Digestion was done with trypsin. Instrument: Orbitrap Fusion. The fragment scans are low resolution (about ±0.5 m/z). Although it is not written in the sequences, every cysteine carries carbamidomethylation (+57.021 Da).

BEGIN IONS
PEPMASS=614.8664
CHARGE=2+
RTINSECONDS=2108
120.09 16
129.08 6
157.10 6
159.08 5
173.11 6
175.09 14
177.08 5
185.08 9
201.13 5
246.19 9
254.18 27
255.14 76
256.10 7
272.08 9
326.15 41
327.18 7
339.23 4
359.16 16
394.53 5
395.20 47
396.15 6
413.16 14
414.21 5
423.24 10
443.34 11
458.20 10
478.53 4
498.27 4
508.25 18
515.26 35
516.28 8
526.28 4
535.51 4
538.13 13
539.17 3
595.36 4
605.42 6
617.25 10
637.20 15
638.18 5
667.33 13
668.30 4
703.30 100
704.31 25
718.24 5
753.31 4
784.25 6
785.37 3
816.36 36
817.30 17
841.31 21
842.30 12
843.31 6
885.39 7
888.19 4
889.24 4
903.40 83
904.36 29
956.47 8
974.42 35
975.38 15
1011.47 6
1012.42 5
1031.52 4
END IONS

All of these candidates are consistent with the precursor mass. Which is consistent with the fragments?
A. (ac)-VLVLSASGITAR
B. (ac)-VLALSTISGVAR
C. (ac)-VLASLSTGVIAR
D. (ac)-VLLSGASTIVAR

Candidate C.

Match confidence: very high, 99%
Fragment assignments:
| m/z | ion |
|---|---|
| 175.09 | y1 |
| 246.19 | y2 |
| 359.16 | y3 |
| 458.20 | y4 |
| 515.26 | y5 |
| 703.30 | y7 |
| 816.36 | y8 |
| 903.40 | y9 |
| 974.42 | y10 |
| 255.14 | b2 |
| 326.15 | b3 |
| 413.16 | b4 |
| 526.28 | b5 |
| 157.10 | y1-H2O |
| 885.39 | y9-H2O |
| 443.34 | y9-H2O++ |
| 956.47 | y10-H2O |
| 395.20 | b4-H2O |
| 508.25 | b5-H2O |
| 595.36 | b6-H2O |
| 753.31 | b8-H2O |
| 414.21 | b4 isotope |
| 516.28 | y5 isotope |
| 704.31 | y7 isotope |
| 817.30 | y8 isotope |
| 904.36 | y9 isotope |
| 975.38 | y10 isotope |